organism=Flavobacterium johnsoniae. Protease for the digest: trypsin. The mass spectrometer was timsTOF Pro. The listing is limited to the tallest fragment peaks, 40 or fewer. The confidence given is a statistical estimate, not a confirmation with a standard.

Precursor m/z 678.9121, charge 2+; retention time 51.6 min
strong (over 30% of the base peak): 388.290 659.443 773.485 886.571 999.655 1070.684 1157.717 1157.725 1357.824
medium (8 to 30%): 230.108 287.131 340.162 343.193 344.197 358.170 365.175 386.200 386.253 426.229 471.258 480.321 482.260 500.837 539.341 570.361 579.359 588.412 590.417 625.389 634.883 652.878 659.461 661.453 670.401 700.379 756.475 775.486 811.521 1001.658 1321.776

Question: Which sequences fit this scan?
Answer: AQSALLNASILKK
How sure: confident, 99%

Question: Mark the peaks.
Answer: 287.131 [b_3] | 340.162 [b_4-H2O] | 358.170 [b_4] | 386.200 [internal LNAS] | 388.290 [y_3] | 471.258 [b_5] | 570.361 [y_11-H2O^2+] | 579.359 [y_11^2+] | 588.412 [y_5] | 634.883 [y_12-NH3^2+] | 659.443 [y_6] | 670.401 [precursor-NH3^2+] | 773.485 [y_7] | 886.571 [y_8] | 999.655 [y_9] | 1070.684 [y_10] | 1157.725 [y_11]

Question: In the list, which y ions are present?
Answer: y3, y5, y6, y7, y8, y9, y10 and y11.

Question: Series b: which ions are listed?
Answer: b3, b4 and b5.

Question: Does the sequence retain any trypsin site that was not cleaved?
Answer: Cleavage did not occur after K12; the total is 1.

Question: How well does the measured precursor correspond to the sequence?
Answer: The m/z should be 678.9141 in theory, so the error is -2.9 ppm.